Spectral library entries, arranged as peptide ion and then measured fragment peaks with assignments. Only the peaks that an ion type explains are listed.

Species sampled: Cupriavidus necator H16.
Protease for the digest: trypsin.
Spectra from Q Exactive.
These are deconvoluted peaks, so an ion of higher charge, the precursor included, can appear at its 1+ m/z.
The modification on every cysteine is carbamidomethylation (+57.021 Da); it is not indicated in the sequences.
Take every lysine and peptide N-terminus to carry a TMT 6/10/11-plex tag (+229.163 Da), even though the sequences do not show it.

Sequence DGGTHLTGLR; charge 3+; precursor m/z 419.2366
- 110.072: 100.0 = H immonium
- 112.088: 4.6 = R-NH3 immonium
- 158.093: 11.9 = y1-NH3
- 175.120: 31.9 = y1
- 223.156: 2.5 = internal-HL-CO
- 230.171: 16.5 = cleaved tag
- 251.151: 2.7 = internal-HL
- 254.149: 3.4 = internal-LTG-H2O
- 271.175: 5.8 = y2-NH3
- 272.161: 2.1 = internal-LTG
- 328.199: 4.1 = y3-NH3
- 345.199: 9.1 = b1
- 345.226: 6.6 = y3
- 402.221: 3.9 = b2
- 429.247: 3.0 = y4-NH3
- 431.247: 2.9 = a3
- 446.274: 31.4 = y4
- 459.242: 14.5 = b3
- 532.294: 19.6 = b9-H2O^2
- 542.279: 10.8 = b4-H2O
- 559.357: 25.5 = y5
- 560.289: 31.2 = b4
- 669.354: 19.7 = a5
- 679.340: 2.9 = b5-H2O
- 696.417: 6.6 = y6
- 697.349: 13.9 = b5
- 911.509: 2.0 = y9
Posterior probability: 99%